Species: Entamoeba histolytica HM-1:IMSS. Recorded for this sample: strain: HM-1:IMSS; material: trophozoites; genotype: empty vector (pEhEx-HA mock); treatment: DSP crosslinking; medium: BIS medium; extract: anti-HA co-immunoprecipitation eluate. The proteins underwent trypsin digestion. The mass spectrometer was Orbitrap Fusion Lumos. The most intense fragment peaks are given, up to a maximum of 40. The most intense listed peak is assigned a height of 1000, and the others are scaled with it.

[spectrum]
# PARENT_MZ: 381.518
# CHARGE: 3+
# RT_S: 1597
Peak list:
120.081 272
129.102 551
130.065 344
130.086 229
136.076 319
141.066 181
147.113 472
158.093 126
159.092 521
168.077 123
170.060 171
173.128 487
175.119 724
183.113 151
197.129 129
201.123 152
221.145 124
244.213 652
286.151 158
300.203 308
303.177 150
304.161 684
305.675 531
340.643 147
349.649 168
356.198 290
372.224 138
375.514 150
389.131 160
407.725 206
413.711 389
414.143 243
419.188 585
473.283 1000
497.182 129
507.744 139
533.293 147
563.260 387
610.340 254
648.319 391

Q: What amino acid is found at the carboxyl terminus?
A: It is arginine (R).

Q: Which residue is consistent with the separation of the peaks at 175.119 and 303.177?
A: The gap amounts to 128.058; the matching residue is glutamine (Q) at residue mass 128.059.

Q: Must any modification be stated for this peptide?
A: No modification to report.

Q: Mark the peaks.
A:
175.119 → y1
303.177 → y2
473.283 → y4
610.340 → y5
305.675 → y5 2+
356.198 → y6 2+
413.711 → y7 2+
507.744 → y9 2+
286.151 → y2-NH3
168.077 → b2-H2O
414.143 → b4-H2O
158.093 → a2
375.514 → precursor-H2O 3+

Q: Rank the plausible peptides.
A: QGMDTHGIQR
Estimated probability: 0.99
Could also be: none close

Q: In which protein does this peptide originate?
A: Malate dehydrogenase, putative (EHI_092450, C4LV07), residues 45 to 54.

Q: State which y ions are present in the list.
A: y1, y2, y4, y5, y6, y7 and y9.

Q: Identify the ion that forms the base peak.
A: The signal at m/z 473.283 corresponds to y4, namely the last 4 residues (GIQR), charge 1+.

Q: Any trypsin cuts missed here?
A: Missed cleavages: none.